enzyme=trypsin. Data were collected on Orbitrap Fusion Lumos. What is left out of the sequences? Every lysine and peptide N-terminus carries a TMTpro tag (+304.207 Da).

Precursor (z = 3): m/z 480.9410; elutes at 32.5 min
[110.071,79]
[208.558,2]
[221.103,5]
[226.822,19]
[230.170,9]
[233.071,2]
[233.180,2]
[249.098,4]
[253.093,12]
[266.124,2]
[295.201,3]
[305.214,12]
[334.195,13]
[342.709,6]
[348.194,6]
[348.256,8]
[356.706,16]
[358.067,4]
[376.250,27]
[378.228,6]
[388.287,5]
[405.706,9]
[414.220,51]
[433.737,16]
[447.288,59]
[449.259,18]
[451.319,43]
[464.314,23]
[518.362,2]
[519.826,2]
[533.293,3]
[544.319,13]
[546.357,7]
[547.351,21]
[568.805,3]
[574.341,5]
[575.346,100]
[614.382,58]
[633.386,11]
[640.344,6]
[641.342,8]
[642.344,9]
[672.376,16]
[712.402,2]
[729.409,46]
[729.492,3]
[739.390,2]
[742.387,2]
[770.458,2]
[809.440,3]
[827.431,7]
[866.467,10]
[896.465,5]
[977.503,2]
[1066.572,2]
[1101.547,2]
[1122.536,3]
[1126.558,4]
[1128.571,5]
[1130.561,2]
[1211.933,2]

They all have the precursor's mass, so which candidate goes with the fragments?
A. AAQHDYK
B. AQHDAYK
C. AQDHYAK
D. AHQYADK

Answer: A

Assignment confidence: 0.99
Interpreted peaks:
  110.071 imm H
  253.093 int. HD
  266.124 int. QH
  305.214 whole tag
  348.194 b4-NH3++
  348.256 a1
  356.706 b4++
  376.250 b1
  405.706 b5-NH3++
  414.220 b5++
  433.737 y4++
  447.288 b2
  451.319 y1
  547.351 a3
  575.346 b3
  614.382 y2
  712.402 b4
  729.409 y3
  827.431 b5
  866.467 y4
  977.503 y5-NH3